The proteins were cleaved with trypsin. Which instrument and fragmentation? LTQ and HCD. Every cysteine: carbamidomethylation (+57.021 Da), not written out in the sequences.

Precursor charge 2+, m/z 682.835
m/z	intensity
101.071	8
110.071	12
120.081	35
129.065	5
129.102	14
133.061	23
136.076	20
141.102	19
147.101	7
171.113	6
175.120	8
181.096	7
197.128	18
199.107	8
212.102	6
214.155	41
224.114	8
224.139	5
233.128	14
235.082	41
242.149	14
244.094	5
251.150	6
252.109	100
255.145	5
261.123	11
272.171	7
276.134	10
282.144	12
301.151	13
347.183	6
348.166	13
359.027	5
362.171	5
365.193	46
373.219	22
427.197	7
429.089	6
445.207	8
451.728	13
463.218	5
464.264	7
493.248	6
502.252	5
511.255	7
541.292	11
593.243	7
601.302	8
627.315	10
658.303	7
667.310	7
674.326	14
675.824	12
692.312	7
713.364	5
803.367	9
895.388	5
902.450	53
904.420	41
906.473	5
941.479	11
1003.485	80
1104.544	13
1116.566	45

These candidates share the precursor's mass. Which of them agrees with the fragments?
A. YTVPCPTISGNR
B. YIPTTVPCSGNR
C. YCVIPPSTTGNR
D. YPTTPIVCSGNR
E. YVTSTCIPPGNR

(D)

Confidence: 99%
Assignments: y1+ = 175.120, y5+ = 593.243, y6+ = 692.312, y8+ = 902.450, y8++ = 451.728, y9++ = 502.252, y10+ = 1104.544, y11++ = 601.302, b2+ = 261.123, b3+ = 362.171, b4+ = 463.218, y9-H2O++ = 493.248, b4-H2O+ = 445.207, a2+ = 233.128, precursor-NH3++ = 674.326, immonium Y = 136.076